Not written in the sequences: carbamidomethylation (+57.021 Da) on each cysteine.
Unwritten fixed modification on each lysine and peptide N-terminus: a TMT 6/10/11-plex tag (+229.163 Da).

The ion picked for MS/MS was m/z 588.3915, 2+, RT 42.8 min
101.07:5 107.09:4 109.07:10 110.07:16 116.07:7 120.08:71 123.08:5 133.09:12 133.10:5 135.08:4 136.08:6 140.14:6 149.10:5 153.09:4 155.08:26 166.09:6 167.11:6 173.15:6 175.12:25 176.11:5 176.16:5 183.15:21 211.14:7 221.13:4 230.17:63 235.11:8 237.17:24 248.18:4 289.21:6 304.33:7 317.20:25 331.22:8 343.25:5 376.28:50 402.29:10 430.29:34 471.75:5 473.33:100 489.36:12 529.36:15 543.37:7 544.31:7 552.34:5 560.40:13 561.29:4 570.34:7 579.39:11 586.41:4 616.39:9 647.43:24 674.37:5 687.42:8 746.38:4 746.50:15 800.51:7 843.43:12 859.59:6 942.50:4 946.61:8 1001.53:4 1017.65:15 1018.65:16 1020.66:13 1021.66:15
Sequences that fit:
1. SIVSALK	very strong
Chemical formula: C48[13C]8H100N10[15N]2O14
Backbone bonds with an ion: 6 of 6
Taxon: Homo sapiens
Neutral mass: 1174.768 Da
Residues whose order the peaks leave open: none
Annotated peaks:
230.17 → whole tag
289.21 → a_1
317.20 → b_1
376.28 → y_1
402.29 → a_2
430.29 → b_2
489.36 → y_2
529.36 → b_3
543.37 → y_3-NH3
560.40 → y_3
579.39 → precursor-H2O++
616.39 → b_4
647.43 → y_4
687.42 → b_5
746.50 → y_5
800.51 → b_6
859.59 → y_6

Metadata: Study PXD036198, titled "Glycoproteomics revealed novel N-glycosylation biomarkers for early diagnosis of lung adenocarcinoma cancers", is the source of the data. Species of origin: Homo sapiens. Experimental condition: material: blood plasma; extract: HILIC-enriched N-glycopeptides, deglycosylated with PNGase F; mixed groups: stage I lung adenocarcinoma and healthy controls. The proteins had been digested by trypsin. Fragmentation by HCD; spectra measured on Q Exactive HF.